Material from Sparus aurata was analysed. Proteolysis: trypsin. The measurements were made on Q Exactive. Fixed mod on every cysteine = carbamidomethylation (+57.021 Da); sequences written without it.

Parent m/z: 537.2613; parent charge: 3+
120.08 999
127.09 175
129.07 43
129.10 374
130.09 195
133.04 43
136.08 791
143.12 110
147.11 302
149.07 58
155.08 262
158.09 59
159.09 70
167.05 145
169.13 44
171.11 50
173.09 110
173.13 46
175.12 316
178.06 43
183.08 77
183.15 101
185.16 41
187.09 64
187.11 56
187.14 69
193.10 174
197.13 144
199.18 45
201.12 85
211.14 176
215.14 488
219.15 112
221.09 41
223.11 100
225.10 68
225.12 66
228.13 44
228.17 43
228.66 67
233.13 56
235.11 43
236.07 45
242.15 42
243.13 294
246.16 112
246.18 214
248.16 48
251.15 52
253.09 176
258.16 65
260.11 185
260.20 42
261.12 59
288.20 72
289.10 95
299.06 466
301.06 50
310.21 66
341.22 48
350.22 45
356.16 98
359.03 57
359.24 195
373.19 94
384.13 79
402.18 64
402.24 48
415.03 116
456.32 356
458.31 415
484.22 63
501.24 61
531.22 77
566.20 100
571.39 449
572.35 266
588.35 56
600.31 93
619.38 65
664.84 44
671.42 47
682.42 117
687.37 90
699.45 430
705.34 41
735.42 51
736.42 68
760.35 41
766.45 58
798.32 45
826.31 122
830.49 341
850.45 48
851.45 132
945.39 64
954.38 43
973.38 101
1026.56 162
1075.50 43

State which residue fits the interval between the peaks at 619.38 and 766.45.
The match is phenylalanine (F): gap 147.07, residue mass 147.07.

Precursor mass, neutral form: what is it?
1608.762 Da. Working: subtract the proton mass 1.00728 from the m/z, then multiply by 3.

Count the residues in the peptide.
Residue count: 13.

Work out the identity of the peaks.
{"120.08": "imm(F)", "129.10": "y1-H2O", "130.09": "y1-NH3", "136.08": "imm(Y)", "147.11": "y1", "173.09": "a2", "183.08": "b2-H2O", "228.17": "y2-H2O", "228.66": "y4²⁺", "246.18": "y2", "310.21": "internal-PIV", "384.13": "internal-MDH", "456.32": "y4", "566.20": "b5-H2O", "619.38": "y5", "705.34": "y11²⁺", "766.45": "y6", "826.31": "b7-H2O", "973.38": "b8-H2O", "1026.56": "y8"}

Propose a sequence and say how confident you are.
1. EAMDHPYFYPIVK: very high
Looks chimeric with: ELMQIVLAR (2+), giving y1 175.12, b2 243.13, y2 246.16, y3 359.24, y4 458.31, y5 571.39, y6 699.45, y7 830.49